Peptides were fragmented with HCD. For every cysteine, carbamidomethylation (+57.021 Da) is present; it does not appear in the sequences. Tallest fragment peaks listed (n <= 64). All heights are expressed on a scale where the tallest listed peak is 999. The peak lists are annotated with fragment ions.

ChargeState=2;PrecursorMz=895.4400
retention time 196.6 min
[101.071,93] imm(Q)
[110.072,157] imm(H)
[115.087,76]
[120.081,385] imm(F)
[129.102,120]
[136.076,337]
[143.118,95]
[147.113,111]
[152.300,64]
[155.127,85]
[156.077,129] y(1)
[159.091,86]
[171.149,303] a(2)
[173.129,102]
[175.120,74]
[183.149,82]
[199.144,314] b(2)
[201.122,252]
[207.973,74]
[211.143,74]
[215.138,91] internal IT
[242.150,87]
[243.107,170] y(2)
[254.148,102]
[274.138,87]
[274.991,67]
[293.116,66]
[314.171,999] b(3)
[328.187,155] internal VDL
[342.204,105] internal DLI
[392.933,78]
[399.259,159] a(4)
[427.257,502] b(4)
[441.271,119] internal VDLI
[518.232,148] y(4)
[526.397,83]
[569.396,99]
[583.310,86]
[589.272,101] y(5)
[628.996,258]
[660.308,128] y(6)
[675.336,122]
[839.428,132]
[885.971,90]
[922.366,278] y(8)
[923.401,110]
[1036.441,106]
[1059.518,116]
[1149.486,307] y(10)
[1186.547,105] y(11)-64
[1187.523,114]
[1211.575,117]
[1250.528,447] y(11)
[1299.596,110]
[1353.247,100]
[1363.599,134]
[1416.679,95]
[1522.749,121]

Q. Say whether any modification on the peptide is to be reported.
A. Yes. Present: oxidation on M10.

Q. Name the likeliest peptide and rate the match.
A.
- VVDLITNLDM(ox)AAFQSH: 99%

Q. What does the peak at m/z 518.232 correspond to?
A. m/z 518.232 corresponds to y(4), i.e. the last 4 residues (FQSH), charge 1+.

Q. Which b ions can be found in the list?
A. b2, b3 and b4.